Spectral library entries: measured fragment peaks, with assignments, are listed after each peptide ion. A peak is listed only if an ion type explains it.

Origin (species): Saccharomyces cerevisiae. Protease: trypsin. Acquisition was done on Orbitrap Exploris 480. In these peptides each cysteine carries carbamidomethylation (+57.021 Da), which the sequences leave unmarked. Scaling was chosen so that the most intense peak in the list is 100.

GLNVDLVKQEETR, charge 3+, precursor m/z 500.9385
102.055 8 immonium E
143.118 100 a2
171.113 23 b2
175.120 12 y1
186.124 35 int. NV-28
214.119 10 int. NV
276.167 19 y2
285.156 7 b3
329.145 20 int. NVD
395.709 13 y6^2
405.211 6 y3
534.252 18 y4
559.296 33 y9^2
608.834 8 y10^2
657.341 19 y11-17^2
662.307 40 y5
665.853 40 y11^2
790.403 57 y6
889.461 20 y7
1002.565 11 y8
1117.591 29 y9
How sure: 99%

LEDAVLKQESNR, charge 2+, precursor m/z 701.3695
175.120 6 y1
215.138 18 a2
242.185 9 int. LK
243.133 15 b2
286.139 12 int. DAV
316.113 9 int. EDA
358.162 31 b3
376.196 10 y3
401.205 9 a4
415.180 8 int. EDAV
429.197 32 b4
437.741 11 y7^2
487.273 5 y8^2
500.270 10 a5
505.240 16 y4
522.790 18 y9^2
528.268 15 b5
580.307 32 y10^2
616.266 8 y5-17
633.297 49 y5
635.814 5 y11-18^2
644.826 22 y11^2
692.853 9 prec-17^2
761.390 70 y6
857.445 7 y7-17
874.473 100 y7
973.539 33 y8
1044.588 12 y9
1159.605 36 y10
How sure: 99%

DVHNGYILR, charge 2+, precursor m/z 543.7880
110.071 66 immonium H
136.076 2 immonium Y
158.092 2 y1-17
175.119 16 y1
187.108 23 a2
237.135 5 int. VH
252.109 11 int. HN
271.177 4 y2-17
288.203 2 y2
334.148 8 b3-18
335.134 5 b6-17^2
352.161 19 b3
401.287 3 y3
428.227 15 y7-17^2
436.740 75 y7^2
466.206 3 b4
486.274 5 y8^2
535.273 5 prec-17^2
564.348 4 y4
621.371 40 y5
686.293 3 b6
718.388 11 y6-17
735.414 100 y6
799.380 3 b7
855.447 4 y7-17
872.474 26 y7
How sure: 99%

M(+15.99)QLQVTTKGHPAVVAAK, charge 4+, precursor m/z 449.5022
101.071 35 immonium Q
110.071 23 immonium H
129.102 80 y1-18
130.086 58 y1-17
141.102 15 int. PA-28
147.113 62 y1
169.097 22 int. PA
200.140 17 y2-18
218.150 34 y2
242.151 19 int. QL
276.102 35 b2
289.188 24 y3
328.211 100 y7^2
388.257 22 y4
389.186 18 b3
393.901 22 y12^3
433.504 24 prec-64^4
436.893 16 b12^3
453.247 13 b4-64
487.326 43 y5
539.821 35 y11^2
558.361 37 y6
590.346 50 y12^2
639.877 32 y13^2
655.412 62 y7
849.491 28 y9
How sure: 99%